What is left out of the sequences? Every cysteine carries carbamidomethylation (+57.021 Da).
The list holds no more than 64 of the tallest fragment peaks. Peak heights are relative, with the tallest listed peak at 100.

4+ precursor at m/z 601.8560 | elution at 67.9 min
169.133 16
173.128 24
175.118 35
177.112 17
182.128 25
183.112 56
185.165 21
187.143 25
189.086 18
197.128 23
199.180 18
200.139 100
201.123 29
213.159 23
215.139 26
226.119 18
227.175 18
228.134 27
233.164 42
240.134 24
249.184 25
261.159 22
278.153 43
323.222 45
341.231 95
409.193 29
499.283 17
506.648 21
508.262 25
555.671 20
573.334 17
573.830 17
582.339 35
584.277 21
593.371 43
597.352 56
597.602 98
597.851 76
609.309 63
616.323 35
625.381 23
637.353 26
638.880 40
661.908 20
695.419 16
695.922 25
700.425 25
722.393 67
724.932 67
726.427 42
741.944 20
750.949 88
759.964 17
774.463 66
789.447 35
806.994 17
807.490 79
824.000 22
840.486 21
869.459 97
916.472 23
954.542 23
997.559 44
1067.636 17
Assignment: QVLLRPCSKVIIKFLTVMMK [highly likely]
Calculated mass: 2403.3932 Da
Precursor mass error: +0.7 ppm
Share of listed intensity explained: 56%
Cleavages seen: 8 of 19
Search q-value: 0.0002
Precursor neutral mass: 2403.395 Da
Fragment annotation: 173.128 internal-TV-CO, 183.112 internal-TV-H2O, 185.165 internal-VL-CO, 187.143 internal-LT-CO, 197.128 internal-LT-H2O, 199.180 internal-LL-CO, 200.139 a2+, 201.123 internal-TV, 213.159 internal-VL, 215.139 internal-LT, 227.175 internal-LL, 228.134 b2+, 233.164 internal-FL-CO, 261.159 internal-FL, 278.153 y2+, 409.193 y3+, 499.283 y8++, 508.262 y4+, 582.339 b10-H2O++, 593.371 b5-NH3+, 597.352 precursor-H2O++++, 597.602 precursor-NH3++++, 597.851 precursor-NH3++++ isotope, 609.309 y5+, 638.880 b11-H2O++, 695.419 b12-H2O++, 695.922 b12-H2O++ isotope, 722.393 y6+, 726.427 y18+++, 759.964 b13-NH3++, 869.459 y7+, 997.559 y8+

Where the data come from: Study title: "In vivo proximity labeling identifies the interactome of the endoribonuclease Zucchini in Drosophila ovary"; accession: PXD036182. The sample was taken from Drosophila melanogaster. Sample conditions: material: ovary; genotype: transgenic Zucchini-TurboID; treatment: bait: Zucchini-TurboID; extract: streptavidin-enriched biotinylated peptides. The digestion used trypsin. For these measurements the instrument was Orbitrap Eclipse and fragmentation was done by HCD.